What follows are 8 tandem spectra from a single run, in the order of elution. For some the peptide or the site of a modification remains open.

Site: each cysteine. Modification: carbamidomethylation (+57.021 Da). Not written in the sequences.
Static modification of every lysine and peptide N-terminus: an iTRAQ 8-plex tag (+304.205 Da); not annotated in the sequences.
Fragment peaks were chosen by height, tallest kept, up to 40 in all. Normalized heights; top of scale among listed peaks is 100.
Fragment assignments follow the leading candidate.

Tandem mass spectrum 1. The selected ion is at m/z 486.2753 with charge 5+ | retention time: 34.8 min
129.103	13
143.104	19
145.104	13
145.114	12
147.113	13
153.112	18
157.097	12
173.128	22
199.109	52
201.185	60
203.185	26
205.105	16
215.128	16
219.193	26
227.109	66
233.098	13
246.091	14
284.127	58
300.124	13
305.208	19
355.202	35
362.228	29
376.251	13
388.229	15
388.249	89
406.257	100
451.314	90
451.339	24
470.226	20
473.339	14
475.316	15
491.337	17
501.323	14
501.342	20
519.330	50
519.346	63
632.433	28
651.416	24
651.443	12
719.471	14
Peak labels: 284.127 is internal PEG | 406.257 is b1 | 451.314 is y1 | 470.226 is internal PEGVS | 501.342 is b2-H2O | 519.346 is b2 | 632.433 is b3 | 651.443 is y3 | 719.471 is b4
Proposed peptide: TILSSETMNIPEGVSIK
Est. probability: 90%

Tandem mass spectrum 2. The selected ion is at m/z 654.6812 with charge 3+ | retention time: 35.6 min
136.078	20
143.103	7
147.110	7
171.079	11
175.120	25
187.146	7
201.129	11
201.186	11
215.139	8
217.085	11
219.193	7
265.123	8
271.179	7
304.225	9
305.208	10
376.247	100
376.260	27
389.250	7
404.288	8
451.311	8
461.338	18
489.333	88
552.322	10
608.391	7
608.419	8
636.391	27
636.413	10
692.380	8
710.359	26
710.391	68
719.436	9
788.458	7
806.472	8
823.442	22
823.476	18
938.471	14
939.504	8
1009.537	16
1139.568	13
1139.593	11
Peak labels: 136.078 is imm Y | 175.120 is y1 | 187.146 is internal TI-CO | 215.139 is internal TI | 217.085 is internal SE | 271.179 is y2-NH3 | 376.247 is b1 | 389.250 is y3 | 461.338 is a2 | 489.333 is b2 | 552.322 is y4 | 608.419 is a3 | 636.413 is b3 | 692.380 is y6-H2O | 710.391 is y6 | 719.436 is b4-H2O | 806.472 is b5-H2O | 823.476 is y7 | 1009.537 is y9 | 1139.593 is b8
Proposed peptide: AIFTSEADIGTYTIR
Est. probability: 99%

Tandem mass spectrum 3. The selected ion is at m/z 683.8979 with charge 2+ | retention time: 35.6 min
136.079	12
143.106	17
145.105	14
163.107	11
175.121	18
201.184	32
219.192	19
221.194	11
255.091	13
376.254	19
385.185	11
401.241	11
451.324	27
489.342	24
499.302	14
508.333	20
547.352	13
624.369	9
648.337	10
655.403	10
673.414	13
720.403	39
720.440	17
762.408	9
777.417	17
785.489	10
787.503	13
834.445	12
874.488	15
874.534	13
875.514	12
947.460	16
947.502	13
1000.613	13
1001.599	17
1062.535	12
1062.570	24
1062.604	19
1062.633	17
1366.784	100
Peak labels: 175.121 is y1 | 648.337 is y6 | 874.534 is y8
Proposed peptide: STLLTAIGMR
Est. probability: 90%

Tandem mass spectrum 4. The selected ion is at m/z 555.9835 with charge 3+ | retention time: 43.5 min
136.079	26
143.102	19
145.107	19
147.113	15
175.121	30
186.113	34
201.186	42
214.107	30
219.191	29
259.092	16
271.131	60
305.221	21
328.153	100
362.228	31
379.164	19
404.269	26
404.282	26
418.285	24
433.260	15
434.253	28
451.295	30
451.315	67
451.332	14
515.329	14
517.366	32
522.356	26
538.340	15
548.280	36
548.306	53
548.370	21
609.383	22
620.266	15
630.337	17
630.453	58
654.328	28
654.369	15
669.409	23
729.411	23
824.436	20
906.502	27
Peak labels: 175.121 is y1 | 362.228 is b1 | 515.329 is y4 | 630.337 is y5 | 654.328 is b3 | 729.411 is y6 | 824.436 is b5
Proposed peptide: GYEVAIVDNLIR
Est. probability: 90%

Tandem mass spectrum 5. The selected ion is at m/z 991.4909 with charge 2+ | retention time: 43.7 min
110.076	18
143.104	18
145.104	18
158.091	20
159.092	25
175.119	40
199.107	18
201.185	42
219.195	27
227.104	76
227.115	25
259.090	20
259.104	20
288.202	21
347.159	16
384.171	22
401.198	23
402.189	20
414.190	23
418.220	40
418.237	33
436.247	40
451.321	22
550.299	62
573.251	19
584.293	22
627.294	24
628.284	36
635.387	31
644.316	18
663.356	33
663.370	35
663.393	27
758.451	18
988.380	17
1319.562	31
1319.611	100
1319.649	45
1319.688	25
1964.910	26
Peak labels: 158.091 is y1-NH3 | 159.092 is imm W | 175.119 is y1 | 401.198 is y3-NH3 | 418.220 is y3 | 436.247 is b1 | 550.299 is b2 | 635.387 is a3 | 663.370 is b3 | 1319.611 is y11
Proposed peptide: MNIPATQFGNWGWR
Est. probability: 90%

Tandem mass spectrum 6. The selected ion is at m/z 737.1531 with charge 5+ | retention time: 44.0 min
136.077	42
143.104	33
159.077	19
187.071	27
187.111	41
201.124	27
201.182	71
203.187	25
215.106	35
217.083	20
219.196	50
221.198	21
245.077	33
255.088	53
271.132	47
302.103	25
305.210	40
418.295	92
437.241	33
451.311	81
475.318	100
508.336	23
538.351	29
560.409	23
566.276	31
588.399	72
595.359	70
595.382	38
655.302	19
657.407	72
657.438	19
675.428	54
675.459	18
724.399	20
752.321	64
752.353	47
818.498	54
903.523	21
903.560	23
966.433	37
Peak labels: 305.210 is tag ion | 418.295 is b1 | 437.241 is internal PPLE | 451.311 is y1 | 475.318 is b2 | 538.351 is y2 | 560.409 is a3 | 588.399 is b3 | 595.382 is y3 | 675.428 is b4 | 903.560 is b6
Proposed peptide: LGLSIDEDAGDVDADMPPLEEADVDAEGSK
Est. probability: 90%

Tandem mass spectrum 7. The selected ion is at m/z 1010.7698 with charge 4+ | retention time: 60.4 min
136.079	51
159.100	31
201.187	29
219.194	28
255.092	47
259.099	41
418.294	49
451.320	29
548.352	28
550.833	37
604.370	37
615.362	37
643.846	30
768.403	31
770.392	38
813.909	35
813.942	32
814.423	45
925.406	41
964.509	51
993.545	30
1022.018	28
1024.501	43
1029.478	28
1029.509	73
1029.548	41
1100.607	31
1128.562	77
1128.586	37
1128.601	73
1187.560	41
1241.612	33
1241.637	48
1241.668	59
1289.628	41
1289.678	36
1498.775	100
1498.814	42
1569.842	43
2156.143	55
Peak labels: 418.294 is b1 | 451.320 is y1 | 550.833 is y7++ | 604.370 is b3 | 1029.509 is b6 | 1128.586 is b7 | 1241.668 is b8
Proposed peptide: IADYFDVIAGTSTGGLITAMLGAPDANANNPRPK
Est. probability: 60%
Also possible: anything else - 40%

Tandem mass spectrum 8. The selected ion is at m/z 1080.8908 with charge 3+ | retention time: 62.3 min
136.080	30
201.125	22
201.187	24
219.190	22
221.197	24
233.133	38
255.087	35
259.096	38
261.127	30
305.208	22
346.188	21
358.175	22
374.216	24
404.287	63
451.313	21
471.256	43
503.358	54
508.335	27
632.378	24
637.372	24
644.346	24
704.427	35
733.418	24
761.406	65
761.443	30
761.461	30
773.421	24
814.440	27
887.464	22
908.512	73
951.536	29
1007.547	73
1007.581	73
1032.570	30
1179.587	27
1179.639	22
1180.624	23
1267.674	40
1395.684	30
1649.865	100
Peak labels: 346.188 is y3 | 404.287 is b1 | 503.358 is b2 | 644.346 is y6 | 761.443 is b4 | 908.512 is b5 | 1007.581 is b6 | 1032.570 is y10 | 1179.639 is y11 | 1267.674 is b8 | 1649.865 is y15
Proposed peptide: VVEEFVMEQPVPPYLFAFAVGQLGNR
Est. probability: 90%

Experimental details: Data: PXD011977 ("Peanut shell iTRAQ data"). The sample comes from Arachis hypogaea. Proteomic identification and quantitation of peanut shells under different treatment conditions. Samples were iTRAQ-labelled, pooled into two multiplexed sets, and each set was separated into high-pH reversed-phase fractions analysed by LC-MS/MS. Peptides were generated by digestion with trypsin. Note that the instrument was TripleTOF 5600.